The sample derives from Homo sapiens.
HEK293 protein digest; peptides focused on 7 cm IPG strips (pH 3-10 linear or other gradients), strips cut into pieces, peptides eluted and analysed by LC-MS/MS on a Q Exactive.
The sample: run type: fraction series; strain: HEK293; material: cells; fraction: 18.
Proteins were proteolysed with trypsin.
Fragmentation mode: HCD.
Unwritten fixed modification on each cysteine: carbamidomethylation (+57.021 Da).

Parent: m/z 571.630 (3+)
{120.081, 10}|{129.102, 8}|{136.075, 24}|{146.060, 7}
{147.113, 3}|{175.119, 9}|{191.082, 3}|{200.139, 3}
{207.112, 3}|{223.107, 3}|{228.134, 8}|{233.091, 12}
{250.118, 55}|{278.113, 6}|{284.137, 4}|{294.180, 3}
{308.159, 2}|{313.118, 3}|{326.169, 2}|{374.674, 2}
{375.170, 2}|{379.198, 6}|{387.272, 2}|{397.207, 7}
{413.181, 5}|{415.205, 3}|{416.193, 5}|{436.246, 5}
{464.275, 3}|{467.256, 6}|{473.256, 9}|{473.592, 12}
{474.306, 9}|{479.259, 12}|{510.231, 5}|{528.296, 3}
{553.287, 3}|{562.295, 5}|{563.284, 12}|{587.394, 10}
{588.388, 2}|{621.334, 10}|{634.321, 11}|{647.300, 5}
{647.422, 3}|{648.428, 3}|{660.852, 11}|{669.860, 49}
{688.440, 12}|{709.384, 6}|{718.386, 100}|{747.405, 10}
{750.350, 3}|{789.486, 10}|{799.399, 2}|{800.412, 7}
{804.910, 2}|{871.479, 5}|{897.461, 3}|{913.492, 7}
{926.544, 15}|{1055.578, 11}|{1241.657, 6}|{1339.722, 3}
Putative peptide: NYPPWQ[Deamidated]HTTLSVLR - 0.99
Matched intensity: 62%; From protein: Leucine--tRNA ligase, cytoplasmic (LARS1, Q9P2J5); Residues: 943-956; Taxon: Homo sapiens
Peak annotations: imm. Y = 136.075, y_1 = 175.119, a_2 = 250.118, b_2 = 278.113, b_3 = 375.170, y_3 = 387.272, internal PWQ[Deamidated] = 413.181, y_4 = 474.306, y_12 3+ = 479.259, y_9 2+ = 528.296, y_5 = 587.394, y_10 2+ = 621.334, y_11-H2O 2+ = 660.852, y_11 2+ = 669.860, y_6 = 688.440, y_12-H2O 2+ = 709.384, y_12 2+ = 718.386, y_7 = 789.486, y_8 = 926.544, y_9 = 1055.578, y_10 = 1241.657